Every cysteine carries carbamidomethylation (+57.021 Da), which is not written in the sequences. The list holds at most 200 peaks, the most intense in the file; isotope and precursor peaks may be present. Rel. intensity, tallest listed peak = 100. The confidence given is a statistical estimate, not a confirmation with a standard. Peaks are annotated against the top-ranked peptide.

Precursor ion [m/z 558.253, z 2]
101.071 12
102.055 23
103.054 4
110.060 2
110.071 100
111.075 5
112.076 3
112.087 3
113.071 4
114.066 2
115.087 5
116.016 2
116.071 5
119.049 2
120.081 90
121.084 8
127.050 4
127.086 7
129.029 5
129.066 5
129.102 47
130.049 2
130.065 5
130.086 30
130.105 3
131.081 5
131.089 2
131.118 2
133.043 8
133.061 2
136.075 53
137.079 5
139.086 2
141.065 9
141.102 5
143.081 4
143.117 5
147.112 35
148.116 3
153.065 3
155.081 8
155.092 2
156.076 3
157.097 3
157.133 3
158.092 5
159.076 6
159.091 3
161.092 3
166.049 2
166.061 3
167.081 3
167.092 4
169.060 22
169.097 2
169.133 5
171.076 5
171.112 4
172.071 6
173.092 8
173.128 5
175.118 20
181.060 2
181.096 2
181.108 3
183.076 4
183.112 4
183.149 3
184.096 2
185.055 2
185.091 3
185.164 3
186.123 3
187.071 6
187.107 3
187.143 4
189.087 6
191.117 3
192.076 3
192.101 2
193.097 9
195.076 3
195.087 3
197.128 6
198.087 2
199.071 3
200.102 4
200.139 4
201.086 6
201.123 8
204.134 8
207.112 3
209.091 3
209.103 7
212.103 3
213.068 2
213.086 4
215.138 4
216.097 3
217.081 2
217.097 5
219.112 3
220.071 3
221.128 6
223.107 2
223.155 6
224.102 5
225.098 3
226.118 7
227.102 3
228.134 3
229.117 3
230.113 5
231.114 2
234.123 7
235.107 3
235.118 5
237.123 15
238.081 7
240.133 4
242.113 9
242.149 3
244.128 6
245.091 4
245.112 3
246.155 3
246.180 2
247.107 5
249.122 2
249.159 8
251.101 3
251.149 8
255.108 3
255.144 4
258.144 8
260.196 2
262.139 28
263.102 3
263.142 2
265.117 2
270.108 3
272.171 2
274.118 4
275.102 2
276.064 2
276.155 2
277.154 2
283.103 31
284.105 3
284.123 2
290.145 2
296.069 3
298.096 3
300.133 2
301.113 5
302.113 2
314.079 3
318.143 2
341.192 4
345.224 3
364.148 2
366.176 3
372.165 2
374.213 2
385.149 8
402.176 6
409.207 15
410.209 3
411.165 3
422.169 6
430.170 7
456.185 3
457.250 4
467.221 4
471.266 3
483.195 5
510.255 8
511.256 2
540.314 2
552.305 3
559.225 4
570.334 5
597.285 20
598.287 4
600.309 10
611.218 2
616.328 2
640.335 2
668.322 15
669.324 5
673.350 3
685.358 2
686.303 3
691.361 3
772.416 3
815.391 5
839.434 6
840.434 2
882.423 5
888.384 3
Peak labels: 147.112: y1 +K, 262.139: y2 +D, 409.207: y3 +F, 510.255: y4 +T, 597.285: y5 +S, 668.322: y6 +A, 815.391: y7 +F, 187.071: b2 +EG, 301.113: b3 +N, 129.102: y1-H2O, 130.086: y1-NH3, 244.128: y2-H2O, 245.112: y2-NH3, 169.060: b2-H2O, 283.103: b3-H2O, 430.170: b4-H2O, 102.055: a1, 159.076: a2, 364.148: TFD internal, 120.081: immonium F, 121.084: immonium F isotope, 131.089: y1-NH3 isotope, 148.116: y1 isotope, 263.142: y2 isotope, 284.105: b3-H2O isotope, 410.209: y3 isotope, 511.256: y4 isotope, 598.287: y5 isotope, 669.324: y6 isotope
ID: EGNFASTFDK [confident, 99%]
PTMs: none
Calculated mass: 1114.4931 Da
Matched intensity: 34%
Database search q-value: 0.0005
Organism: Rattus norvegicus
Precursor neutral mass: 1114.491 Da

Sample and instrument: Species sampled: Rattus norvegicus. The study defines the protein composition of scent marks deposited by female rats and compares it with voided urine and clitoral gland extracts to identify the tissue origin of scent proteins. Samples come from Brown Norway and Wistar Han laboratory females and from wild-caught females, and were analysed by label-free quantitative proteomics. Experimental condition: method: nanoLC-MS/MS, data-dependent acquisition, label-free. The protease used was trypsin.